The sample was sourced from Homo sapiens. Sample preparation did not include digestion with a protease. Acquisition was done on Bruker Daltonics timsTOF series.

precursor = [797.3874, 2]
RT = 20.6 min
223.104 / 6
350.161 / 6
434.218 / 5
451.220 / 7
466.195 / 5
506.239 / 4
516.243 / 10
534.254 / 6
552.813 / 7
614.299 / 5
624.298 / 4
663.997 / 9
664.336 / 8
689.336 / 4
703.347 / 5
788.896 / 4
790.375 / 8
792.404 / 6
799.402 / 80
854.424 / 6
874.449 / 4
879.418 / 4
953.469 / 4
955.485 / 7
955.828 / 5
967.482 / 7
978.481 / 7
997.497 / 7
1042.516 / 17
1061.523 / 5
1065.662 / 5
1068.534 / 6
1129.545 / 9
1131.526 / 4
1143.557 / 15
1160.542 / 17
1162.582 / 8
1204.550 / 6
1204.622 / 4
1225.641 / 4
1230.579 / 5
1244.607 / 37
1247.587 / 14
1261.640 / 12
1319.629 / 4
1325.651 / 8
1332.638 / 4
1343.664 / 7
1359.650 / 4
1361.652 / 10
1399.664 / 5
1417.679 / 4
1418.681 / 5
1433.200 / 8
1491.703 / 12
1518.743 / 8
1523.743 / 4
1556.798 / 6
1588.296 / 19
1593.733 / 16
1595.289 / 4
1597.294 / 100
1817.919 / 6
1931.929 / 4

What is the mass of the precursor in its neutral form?
First m/z − 1.00728, then × 2: 1592.760 Da.

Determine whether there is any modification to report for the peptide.
No, none.

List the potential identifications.
* SYVTTSTRTYSLGSA	very high

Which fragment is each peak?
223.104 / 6 [a2]
350.161 / 6 [b3]
434.218 / 5 [y5]
451.220 / 7 [b4]
466.195 / 5 [none]
506.239 / 4 [none]
516.243 / 10 [none]
534.254 / 6 [b5-H2O]
552.813 / 7 [none]
614.299 / 5 [y12-NH3++]
624.298 / 4 [b11++]
663.997 / 9 [none]
664.336 / 8 [none]
689.336 / 4 [none]
703.347 / 5 [none]
788.896 / 4 [p-NH3++]
790.375 / 8 [none]
792.404 / 6 [none]
799.402 / 80 [none]
854.424 / 6 [y8]
874.449 / 4 [none]
879.418 / 4 [b8-NH3]
953.469 / 4 [none]
955.485 / 7 [y9]
955.828 / 5 [none]
967.482 / 7 [none]
978.481 / 7 [none]
997.497 / 7 [b9]
1042.516 / 17 [y10]
1061.523 / 5 [none]
1065.662 / 5 [none]
1068.534 / 6 [none]
1129.545 / 9 [none]
1131.526 / 4 [none]
1143.557 / 15 [y11]
1160.542 / 17 [b10]
1162.582 / 8 [none]
1204.550 / 6 [none]
1204.622 / 4 [none]
1225.641 / 4 [none]
1230.579 / 5 [b11-NH3]
1244.607 / 37 [y12]
1247.587 / 14 [b11]
1261.640 / 12 [none]
1319.629 / 4 [none]
1325.651 / 8 [y13-H2O]
1332.638 / 4 [none]
1343.664 / 7 [y13]
1359.650 / 4 [none]
1361.652 / 10 [none]
1399.664 / 5 [b13-H2O]
1417.679 / 4 [b13]
1418.681 / 5 [b13 isotope]
1433.200 / 8 [none]
1491.703 / 12 [none]
1518.743 / 8 [none]
1523.743 / 4 [none]
1556.798 / 6 [none]
1588.296 / 19 [none]
1593.733 / 16 [none]
1595.289 / 4 [none]
1597.294 / 100 [none]
1817.919 / 6 [none]
1931.929 / 4 [none]